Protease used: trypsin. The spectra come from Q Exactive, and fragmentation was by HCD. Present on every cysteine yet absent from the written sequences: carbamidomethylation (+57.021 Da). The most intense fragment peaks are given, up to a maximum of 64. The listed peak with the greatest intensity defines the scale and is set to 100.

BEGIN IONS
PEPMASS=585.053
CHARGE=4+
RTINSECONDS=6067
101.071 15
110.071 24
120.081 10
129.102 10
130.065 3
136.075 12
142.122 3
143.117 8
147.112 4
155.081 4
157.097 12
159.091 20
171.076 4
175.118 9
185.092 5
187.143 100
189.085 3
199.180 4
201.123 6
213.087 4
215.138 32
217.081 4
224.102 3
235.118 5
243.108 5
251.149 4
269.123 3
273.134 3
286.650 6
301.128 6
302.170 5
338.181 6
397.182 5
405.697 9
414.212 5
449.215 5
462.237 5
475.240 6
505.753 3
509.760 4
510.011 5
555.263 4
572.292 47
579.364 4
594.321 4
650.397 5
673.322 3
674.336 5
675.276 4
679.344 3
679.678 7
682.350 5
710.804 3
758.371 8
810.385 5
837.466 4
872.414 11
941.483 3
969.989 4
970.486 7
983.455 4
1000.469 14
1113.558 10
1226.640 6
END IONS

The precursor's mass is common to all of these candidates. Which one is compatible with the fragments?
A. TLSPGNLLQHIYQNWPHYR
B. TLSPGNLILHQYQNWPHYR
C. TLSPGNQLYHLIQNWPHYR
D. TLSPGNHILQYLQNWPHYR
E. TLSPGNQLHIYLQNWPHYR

Final answer: C, TLSPGNQLYHLIQNWPHYR. Counting the matched b and y ions gives 13 for A, 13 for B, 16 for C, 14 for D and 14 for E.

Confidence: 0.99
Annotated peaks:
* 187.143 = a2
* 572.292 = y4
* 215.138 = b2
* 110.071 = Imm-H
* 159.091 = Imm-W
* 101.071 = Imm-Q
* 1000.469 = y7
* 157.097 = int SP-CO
* 136.075 = Imm-Y
* 872.414 = y6
* 1113.558 = y8
* 175.118 = y1
* 758.371 = y5
* 679.678 = y16^3 iso1
* 970.486 = y15^2 iso1
* 201.123 = int LS
* 475.240 = y3
* 286.650 = y4^2
* 1226.640 = y9
* 301.128 = int YH
* 338.181 = y2
* 414.212 = int LYH
* 510.011 = y16^4 iso1
* 235.118 = int PH
* 185.092 = int SP
* 682.350 = y10^2
* 397.182 = int PGNQ
* 243.108 = int NQ
* 302.170 = b3
* 155.081 = int PG
* 509.760 = y16^4
* 969.989 = y15^2
* 251.149 = int HL
* 555.263 = y4-NH3
* 273.134 = int YH-CO
* 269.123 = int PGN
* 679.344 = y16^3
* 941.483 = y14^2